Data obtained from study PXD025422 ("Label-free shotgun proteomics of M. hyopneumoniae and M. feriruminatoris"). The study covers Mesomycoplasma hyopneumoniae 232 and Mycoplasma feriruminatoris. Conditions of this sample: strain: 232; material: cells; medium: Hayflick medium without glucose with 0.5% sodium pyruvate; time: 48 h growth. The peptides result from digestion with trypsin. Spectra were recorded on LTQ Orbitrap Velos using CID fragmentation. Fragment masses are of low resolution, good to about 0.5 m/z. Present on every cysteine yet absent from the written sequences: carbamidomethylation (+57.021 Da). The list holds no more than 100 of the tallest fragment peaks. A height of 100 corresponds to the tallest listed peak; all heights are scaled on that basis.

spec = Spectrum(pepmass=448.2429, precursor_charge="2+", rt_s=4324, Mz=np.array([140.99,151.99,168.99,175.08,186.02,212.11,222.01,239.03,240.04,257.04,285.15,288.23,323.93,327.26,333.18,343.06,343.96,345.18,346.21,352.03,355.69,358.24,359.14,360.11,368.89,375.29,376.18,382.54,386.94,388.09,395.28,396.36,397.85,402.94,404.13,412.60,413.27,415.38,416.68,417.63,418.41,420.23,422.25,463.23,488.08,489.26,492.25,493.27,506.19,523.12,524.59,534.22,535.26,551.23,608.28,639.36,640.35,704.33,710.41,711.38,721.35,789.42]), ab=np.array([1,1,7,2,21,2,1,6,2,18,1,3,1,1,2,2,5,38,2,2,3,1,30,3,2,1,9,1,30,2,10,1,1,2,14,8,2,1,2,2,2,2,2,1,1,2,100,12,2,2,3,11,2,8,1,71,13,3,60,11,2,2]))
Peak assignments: 168.99 (b2-NH3); 175.08 (y1); 186.02 (b2); 239.03 (b3-H2O); 257.04 (b3); 288.23 (y2); 345.18 (y3); 355.69 (y6++); 376.18 (a4); 404.13 (b4); 412.60 (y7++); 492.25 (y4); 493.27 (y4 isotope); 534.22 (b5-NH3); 535.26 (b5-NH3 isotope); 551.23 (b5); 639.36 (y5); 640.35 (y5 isotope); 704.33 (b7-NH3); 710.41 (y6); 711.38 (y6 isotope); 721.35 (b7)
Rank 1: ANAFFGLR
Match confidence: 99%
PTMs: none; Chemical formula: C42H62N12O10; Error: +0.1 ppm; Species: Mesomycoplasma hyopneumoniae; Residues the ladder does not order: none